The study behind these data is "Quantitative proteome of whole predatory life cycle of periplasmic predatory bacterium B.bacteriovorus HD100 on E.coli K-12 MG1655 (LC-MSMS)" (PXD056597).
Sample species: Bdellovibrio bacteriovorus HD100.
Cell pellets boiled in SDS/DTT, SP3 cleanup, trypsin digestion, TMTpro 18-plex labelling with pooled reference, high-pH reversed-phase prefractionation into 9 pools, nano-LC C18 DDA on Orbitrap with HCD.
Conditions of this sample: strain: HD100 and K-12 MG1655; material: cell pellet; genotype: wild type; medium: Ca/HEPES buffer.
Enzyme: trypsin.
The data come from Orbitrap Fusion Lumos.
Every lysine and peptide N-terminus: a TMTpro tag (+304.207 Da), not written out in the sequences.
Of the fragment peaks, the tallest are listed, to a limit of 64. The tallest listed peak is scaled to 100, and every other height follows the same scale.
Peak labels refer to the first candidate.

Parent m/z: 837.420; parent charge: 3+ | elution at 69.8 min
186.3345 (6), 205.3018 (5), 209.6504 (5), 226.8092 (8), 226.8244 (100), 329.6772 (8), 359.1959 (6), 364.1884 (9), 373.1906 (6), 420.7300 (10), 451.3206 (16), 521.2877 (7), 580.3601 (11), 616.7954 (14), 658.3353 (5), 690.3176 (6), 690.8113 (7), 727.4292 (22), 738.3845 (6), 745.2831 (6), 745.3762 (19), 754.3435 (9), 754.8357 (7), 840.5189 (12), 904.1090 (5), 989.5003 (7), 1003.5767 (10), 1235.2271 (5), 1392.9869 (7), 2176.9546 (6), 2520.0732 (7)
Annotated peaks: {"329.6772": "b3++", "364.1884": "b4-H2O++", "373.1906": "b4++", "420.7300": "b5-H2O++", "451.3206": "y1", "521.2877": "b2", "580.3601": "y2", "616.7954": "b8++", "690.3176": "b9++", "727.4292": "y3", "745.3762": "b4", "754.3435": "b10++", "840.5189": "y4", "989.5003": "b6", "1003.5767": "y5"}
Hits:
1. TDHSIMQDM[+15.9949]QYIFEK [0.99]
Mods: oxidation on M9
Calculated monoisotopic mass: 2509.2478 Da
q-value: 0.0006
Measured neutral mass: 2509.238 Da